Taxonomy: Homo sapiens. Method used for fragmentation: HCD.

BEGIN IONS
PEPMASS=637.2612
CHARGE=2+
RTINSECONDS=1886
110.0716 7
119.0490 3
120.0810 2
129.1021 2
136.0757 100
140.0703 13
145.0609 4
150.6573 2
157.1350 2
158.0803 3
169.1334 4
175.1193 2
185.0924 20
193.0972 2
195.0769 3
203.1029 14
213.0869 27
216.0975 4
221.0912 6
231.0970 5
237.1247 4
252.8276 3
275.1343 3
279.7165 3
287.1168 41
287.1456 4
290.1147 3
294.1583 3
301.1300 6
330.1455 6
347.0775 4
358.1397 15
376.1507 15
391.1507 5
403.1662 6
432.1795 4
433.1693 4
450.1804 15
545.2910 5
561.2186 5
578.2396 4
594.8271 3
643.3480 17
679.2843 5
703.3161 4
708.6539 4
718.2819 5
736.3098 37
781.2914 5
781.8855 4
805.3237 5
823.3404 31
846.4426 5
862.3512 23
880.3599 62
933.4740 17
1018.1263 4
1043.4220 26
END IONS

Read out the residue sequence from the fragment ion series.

The neutral mass is 1272.508 Da for the 2+ precursor at m/z 637.2612.

For the y series, read from the C-terminus and start from water plus a proton (19.018):
y2 287.1168: +268.0990 = a gap that fits H + M (order open)
y3 450.1804: +163.0636 = Y
y4 578.2396: +128.0592 = Q
y5 679.2843: +101.0447 = T
y6 736.3098: +57.0255 = G
y7 823.3404: +87.0306 = S
y8 880.3599: +57.0195 = G
y9 1043.4220: +163.0621 = Y
Mass difference, last y ion to MH+: 230.09 = a gap that fits E + T, or M + V (order open)

Partial sequence: <230.09>YGSGTQY<268.0990>.

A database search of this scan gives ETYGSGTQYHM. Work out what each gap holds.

Gap 230.09 -> ET (230.090)
Gap 268.0990 -> HM (268.099)
Total: 1272.508 Da calculated, 1272.508 Da from the precursor.

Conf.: 99%
Explained peaks:
imm. H 110.07
imm. Y 136.08
internal GS 145.06
internal YG-CO 193.10
a2 203.10
b2-H2O 213.09
internal YG 221.09
b2 231.10
y2 287.12
internal YH 301.13
b3-H2O 376.15
y7-H2O 2+ 403.17
b4-H2O 433.17
y3 450.18
y4 578.24
y5 679.28
y6 736.31
y7-H2O 805.32
y7 823.34
y8-H2O 862.35
y8 880.36
y9 1043.42